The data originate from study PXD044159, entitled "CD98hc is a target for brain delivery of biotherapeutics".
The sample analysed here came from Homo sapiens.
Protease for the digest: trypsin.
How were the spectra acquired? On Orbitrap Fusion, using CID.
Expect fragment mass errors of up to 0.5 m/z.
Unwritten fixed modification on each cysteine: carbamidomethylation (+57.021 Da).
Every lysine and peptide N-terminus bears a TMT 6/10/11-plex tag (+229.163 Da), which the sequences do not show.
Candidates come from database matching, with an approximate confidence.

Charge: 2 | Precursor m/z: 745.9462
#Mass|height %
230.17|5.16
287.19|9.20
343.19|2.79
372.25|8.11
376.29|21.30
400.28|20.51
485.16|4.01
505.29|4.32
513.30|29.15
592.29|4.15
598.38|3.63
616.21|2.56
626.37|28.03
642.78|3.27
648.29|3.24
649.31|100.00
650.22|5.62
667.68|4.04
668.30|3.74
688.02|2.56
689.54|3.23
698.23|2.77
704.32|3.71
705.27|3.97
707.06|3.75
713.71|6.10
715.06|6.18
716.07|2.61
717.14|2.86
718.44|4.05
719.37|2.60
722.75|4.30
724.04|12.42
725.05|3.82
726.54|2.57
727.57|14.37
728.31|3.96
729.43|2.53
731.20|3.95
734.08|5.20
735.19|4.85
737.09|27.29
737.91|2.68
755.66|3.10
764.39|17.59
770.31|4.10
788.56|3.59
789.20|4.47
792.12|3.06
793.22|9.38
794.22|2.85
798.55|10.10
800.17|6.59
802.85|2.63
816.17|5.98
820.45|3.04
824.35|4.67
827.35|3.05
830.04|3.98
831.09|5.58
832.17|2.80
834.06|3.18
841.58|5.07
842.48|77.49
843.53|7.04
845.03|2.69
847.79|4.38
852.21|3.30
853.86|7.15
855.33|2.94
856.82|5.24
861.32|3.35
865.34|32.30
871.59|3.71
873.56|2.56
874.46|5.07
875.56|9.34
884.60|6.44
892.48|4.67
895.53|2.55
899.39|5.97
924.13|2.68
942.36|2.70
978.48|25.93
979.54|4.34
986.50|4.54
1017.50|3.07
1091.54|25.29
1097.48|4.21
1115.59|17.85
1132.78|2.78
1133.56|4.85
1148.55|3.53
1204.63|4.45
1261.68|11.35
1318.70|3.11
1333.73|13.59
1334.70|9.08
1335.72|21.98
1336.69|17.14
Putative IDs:
1. GILLTDGSEK, probability 99%
PTMs: only the fixed ones | Elemental formula: C60[13C]8H117N13[15N]2O21 | Backbone bonds with an ion: 9 of 9 | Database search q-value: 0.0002 | Taxon: Homo sapiens | Precursor neutral mass: 1489.878 Da | Stretches of unproven order: none
Annotation:
649.31 y4
842.48 b6
865.34 y6
513.30 b3
626.37 b4
737.09 precursor-18^2+
978.48 y7
1091.54 y8
376.29 y1
400.28 b2
1115.59 b9
764.39 y5
727.57 b5
287.19 b1
372.25 a2
843.53 b6 M+1
650.22 y4 M+1
986.50 b8
1204.63 y9
979.54 y7 M+1
505.29 y2
1097.48 b9-18
592.29 y3
598.38 a4